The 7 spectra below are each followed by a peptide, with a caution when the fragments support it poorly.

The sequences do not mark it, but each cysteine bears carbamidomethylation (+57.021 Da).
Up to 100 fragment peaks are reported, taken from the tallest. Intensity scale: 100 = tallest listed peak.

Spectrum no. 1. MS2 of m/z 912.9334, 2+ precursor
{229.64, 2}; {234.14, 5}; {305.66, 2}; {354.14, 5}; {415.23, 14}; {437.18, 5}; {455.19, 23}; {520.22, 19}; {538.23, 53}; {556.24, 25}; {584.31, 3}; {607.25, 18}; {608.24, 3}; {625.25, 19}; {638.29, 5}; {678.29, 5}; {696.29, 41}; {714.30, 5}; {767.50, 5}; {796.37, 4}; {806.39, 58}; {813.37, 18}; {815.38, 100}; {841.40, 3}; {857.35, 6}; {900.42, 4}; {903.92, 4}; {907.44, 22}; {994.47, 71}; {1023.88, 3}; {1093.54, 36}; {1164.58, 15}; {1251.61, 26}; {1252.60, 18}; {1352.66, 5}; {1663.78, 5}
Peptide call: QNQTTSAVSTPASSETSK at M+1, fair, 80% or Q[Deamidated]NQTTSAVSTPASSETSK, speculative, 5%
The 1 Da shift has two readings: isotope or deamidation.
Taxon: Homo sapiens
Fragment ions for the first candidate: 234.14: y2, 638.29: y6, 806.39: y8, 907.44: y9, 994.47: y10, 1093.54: y11, 1164.58: y12, 1251.61: y13, 1352.66: y14, 354.14: b3-NH3, 455.19: b4-NH3, 556.24: b5-NH3, 714.30: b7-NH3, 813.37: b8-NH3, 900.42: b9-NH3, 903.92: prec-NH3++

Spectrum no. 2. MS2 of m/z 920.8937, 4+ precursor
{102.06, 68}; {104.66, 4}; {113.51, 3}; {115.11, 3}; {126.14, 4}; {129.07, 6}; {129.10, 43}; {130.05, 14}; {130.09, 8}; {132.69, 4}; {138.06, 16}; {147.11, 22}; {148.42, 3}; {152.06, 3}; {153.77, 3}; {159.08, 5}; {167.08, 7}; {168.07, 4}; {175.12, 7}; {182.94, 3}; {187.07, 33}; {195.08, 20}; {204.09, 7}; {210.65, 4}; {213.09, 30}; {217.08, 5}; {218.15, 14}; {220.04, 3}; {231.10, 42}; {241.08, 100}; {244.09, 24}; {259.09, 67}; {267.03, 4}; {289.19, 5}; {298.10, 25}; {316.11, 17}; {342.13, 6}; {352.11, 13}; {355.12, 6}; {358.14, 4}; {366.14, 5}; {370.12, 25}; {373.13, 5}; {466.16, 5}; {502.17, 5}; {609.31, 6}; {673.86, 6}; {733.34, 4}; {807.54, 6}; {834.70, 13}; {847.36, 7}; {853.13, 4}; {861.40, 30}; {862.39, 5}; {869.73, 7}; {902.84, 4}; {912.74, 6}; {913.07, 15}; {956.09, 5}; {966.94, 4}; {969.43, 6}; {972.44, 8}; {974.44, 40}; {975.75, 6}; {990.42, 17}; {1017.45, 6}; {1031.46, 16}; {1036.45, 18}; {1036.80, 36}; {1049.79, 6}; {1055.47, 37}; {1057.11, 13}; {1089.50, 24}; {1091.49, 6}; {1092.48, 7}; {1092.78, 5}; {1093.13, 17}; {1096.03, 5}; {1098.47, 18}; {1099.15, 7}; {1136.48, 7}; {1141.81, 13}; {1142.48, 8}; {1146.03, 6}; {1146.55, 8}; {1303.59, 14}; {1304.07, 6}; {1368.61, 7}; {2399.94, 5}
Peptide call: EEEEGGEGEEGEETKEAEEEEKKVEGAGEEQ[Deamidated]AAK, firm, 99%
Backbone bonds with an ion: 18 of 33; Taxon: Homo sapiens
Fragment ions: 147.11: y1, 218.15: y2, 289.19: y3, 733.34: y7, 861.40: y9, 990.42: y10, 1089.50: y11, 609.31: y12++, 966.94: y18++, 1031.46: y19++, 1146.03: y21++, 1303.59: y24++, 974.44: y27+++, 1017.45: y28+++, 1036.45: y29+++, 1055.47: y30+++, 1098.47: y31+++, 259.09: b2, 129.10: y1-H2O, 130.09: y1-NH3, 972.44: y10-H2O, 241.08: b2-H2O, 370.12: b3-H2O, 102.06: a1, 231.10: a2, 129.07: int. GA, 159.08: int. EG-CO, 187.07: int. EG, 244.09: int. EGG, 298.10: int. EEG-H2O, 316.11: int. EEG, 373.13: int. EEGG

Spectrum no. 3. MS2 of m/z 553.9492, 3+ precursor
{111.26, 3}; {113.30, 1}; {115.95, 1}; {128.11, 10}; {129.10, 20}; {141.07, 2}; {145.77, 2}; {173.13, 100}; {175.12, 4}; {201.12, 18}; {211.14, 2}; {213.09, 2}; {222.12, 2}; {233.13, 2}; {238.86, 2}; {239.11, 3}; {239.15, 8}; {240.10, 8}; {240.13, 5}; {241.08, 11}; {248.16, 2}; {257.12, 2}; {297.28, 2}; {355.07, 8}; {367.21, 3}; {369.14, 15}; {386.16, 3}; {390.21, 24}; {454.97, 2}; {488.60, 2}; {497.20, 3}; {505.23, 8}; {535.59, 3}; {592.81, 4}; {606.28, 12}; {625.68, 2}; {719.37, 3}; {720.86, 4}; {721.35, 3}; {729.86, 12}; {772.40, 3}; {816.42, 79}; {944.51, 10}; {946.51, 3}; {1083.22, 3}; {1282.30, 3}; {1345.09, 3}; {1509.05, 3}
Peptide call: SIEEQQKPLTDSQR at M+1, good, 90%
Backbone bonds with an ion: 8 of 13; Taxon: Homo sapiens
Fragment ions: 175.12: y1, 390.21: y3, 505.23: y4, 606.28: y5, 719.37: y6, 816.42: y7, 944.51: y8, 729.86: y12++, 201.12: b2, 720.86: y12-H2O++, 721.35: y12-NH3++, 173.13: a2, 211.14: int. PL, 257.12: int. QQ, 386.16: int. EQQ

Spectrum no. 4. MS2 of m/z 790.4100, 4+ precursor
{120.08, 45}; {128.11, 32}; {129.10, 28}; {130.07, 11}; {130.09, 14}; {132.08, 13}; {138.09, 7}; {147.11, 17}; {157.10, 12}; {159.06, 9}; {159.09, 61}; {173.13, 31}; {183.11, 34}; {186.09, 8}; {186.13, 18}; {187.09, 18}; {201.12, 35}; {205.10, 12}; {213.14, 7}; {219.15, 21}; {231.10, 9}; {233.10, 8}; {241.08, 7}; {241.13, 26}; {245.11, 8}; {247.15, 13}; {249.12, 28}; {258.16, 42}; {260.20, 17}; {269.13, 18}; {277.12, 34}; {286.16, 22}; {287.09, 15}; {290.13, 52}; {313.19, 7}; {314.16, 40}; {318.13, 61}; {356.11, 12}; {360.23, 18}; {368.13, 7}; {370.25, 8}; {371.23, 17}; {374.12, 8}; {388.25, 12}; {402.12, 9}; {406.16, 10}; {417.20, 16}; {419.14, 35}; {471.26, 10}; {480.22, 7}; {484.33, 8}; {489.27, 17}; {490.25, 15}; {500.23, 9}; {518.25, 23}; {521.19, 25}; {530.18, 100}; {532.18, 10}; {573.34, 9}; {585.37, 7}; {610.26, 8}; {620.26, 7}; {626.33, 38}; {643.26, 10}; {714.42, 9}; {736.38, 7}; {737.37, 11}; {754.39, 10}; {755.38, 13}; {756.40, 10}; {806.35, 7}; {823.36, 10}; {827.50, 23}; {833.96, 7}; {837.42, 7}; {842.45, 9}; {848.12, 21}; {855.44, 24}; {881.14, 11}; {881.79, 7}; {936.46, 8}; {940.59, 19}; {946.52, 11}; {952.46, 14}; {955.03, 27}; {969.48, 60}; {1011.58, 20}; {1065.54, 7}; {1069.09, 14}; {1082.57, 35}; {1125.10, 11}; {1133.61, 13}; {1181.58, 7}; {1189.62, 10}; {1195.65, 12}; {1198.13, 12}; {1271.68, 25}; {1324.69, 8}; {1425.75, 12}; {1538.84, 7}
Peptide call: VTMWVFEEDIGGKKLTEIINTQHENVK, good, 90%
Backbone bonds with an ion: 21 of 26; Taxon: Homo sapiens
Fragment ions: 147.11: y1, 360.23: y3, 489.27: y4, 626.33: y5, 754.39: y6, 855.44: y7, 969.48: y8, 1082.57: y9, 1195.65: y10, 1324.69: y11, 1425.75: y12, 1538.84: y13, 833.96: y14++, 955.03: y17++, 1011.58: y18++, 1069.09: y19++, 1133.61: y20++, 1198.13: y21++, 1271.68: y22++, 848.12: y22+++, 881.14: y23+++, 201.12: b2, 518.25: b4, 129.10: y1-H2O, 130.09: y1-NH3, 471.26: y4-H2O, 736.38: y6-H2O, 737.37: y6-NH3, 837.42: y7-H2O, 952.46: y8-NH3, 1065.54: y9-NH3, 946.52: y17-NH3++, 1125.10: y20-NH3++, 1189.62: y21-NH3++, 183.11: b2-H2O, 314.16: b3-H2O, 500.23: b4-H2O, 173.13: a2, 490.25: a4, 186.13: int. GK, 205.10: int. TM-CO, 219.15: int. VF-CO, 231.10: int. TE, 233.10: int. TM, 247.15: int. VF, 249.12: int. FE-CO, 258.16: int. WV-CO, 277.12: int. FE, 286.16: int. WV, 290.13: int. MW-CO, 318.13: int. MW, 406.16: int. FEE, 417.20: int. MWV, 480.22: int. HENV, 521.19: int. FEED, 120.08: immonium F, 159.09: immonium W

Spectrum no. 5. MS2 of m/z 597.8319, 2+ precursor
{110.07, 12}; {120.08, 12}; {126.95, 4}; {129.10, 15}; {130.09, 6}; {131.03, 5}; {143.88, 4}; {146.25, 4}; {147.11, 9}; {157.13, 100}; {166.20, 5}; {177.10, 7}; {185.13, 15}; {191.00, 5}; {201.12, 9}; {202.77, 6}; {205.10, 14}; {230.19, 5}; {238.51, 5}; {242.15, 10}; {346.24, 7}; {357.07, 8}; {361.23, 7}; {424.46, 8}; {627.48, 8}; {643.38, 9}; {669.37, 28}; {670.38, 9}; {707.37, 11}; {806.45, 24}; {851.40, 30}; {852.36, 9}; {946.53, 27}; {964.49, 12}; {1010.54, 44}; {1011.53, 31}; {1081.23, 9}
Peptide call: AIGFVM[Oxidation]VDAKK, firm, 99%
Backbone bonds with an ion: 6 of 10; Taxon: Homo sapiens
Fragment ions: 147.11: y1, 346.24: y3, 707.37: y6, 806.45: y7, 1010.54: y9, 185.13: b2, 242.15: b3, 129.10: y1-H2O, 130.09: y1-NH3, 643.38: y6-CH4SO, 946.53: y9-CH4SO, 157.13: a2, 177.10: int. GF-CO, 205.10: int. GF, 120.08: immonium F

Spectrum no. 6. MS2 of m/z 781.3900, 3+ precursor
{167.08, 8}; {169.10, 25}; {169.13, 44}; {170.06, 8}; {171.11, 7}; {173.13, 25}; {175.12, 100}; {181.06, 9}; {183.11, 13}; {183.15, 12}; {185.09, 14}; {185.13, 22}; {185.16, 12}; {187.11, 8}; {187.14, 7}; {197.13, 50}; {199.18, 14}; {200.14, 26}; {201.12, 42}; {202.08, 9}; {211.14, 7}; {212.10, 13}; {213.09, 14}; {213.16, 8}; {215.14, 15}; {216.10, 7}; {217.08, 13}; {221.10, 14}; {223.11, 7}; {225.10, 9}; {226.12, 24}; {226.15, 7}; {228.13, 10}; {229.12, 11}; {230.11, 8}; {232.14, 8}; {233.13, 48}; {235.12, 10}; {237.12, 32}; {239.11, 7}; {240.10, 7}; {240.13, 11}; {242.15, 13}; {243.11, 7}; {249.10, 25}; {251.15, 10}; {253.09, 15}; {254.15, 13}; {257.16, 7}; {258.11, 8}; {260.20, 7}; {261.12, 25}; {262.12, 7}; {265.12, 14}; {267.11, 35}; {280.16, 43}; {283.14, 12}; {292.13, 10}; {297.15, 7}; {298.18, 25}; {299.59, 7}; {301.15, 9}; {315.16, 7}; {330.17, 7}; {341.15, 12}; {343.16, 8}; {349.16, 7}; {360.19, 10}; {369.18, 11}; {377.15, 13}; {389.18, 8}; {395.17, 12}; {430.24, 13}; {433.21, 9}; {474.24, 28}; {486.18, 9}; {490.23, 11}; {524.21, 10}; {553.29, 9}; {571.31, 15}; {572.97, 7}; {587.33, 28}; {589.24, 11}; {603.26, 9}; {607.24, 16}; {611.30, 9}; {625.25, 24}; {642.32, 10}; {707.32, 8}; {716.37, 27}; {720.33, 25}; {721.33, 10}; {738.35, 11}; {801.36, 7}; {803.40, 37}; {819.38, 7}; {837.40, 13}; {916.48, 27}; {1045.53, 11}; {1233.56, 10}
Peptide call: EHQETIVPVTYQ[Deamidated]LSELNQGR, firm, 98%
Backbone bonds with an ion: 15 of 19; Taxon: Homo sapiens
Fragment ions: 175.12: y1, 232.14: y2, 360.19: y3, 474.24: y4, 587.33: y5, 716.37: y6, 803.40: y7, 916.48: y8, 1045.53: y9, 267.11: b2, 395.17: b3, 524.21: b4, 625.25: b5, 738.35: b6, 837.40: b7, 249.10: b2-H2O, 377.15: b3-H2O, 607.24: b5-H2O, 720.33: b6-H2O, 721.33: b6-NH3, 819.38: b7-H2O, 239.11: a2, 280.16: int. PVT-H2O, 298.18: int. PVT, 330.17: int. Q[Deamidated]LS

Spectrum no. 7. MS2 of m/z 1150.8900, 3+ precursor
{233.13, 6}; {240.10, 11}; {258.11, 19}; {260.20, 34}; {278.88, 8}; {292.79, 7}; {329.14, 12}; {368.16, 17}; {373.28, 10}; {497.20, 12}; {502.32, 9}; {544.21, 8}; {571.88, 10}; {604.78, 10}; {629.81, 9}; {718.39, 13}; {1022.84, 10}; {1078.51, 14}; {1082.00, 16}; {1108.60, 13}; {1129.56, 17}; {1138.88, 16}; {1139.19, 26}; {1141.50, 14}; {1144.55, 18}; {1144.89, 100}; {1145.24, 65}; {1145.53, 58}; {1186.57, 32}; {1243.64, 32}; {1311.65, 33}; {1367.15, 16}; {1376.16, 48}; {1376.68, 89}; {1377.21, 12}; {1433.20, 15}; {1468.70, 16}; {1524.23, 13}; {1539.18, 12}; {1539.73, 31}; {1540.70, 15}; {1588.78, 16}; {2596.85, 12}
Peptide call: EQQEAIEHIDEVQN[Deamidated]EIDRLNEQASEEILK, speculative, 30% or EQQEAIEHIDEVQNEIDRLN[Deamidated]EQASEEILK, speculative, 25% or EQQEAIEHIDEVQ[Deamidated]NEIDRLNEQASEEILK, speculative, 15% or EQQEAIEHIDEVQNEIDRLNEQ[Deamidated]ASEEILK, speculative, 15%
The fragments leave the site open.
Taxon: Homo sapiens
Fragment ions for the first candidate: 260.20: y2, 373.28: y3, 502.32: y4, 718.39: y6, 1129.56: y19++, 1243.64: y21++, 1376.68: y23++, 1433.20: y24++, 1468.70: y25++, 258.11: b2, 1078.51: b9, 1367.15: b23++, 1524.23: y26-H2O++, 1588.78: y27-NH3++, 240.10: b2-H2O, 368.16: b3-H2O, 497.20: b4-H2O, 1144.89: prec-H2O+++, 329.14: int. QEA

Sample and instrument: Sampled organism(s): Homo sapiens. Peptides were generated by digestion with trypsin. Spectra were acquired by HCD fragmentation.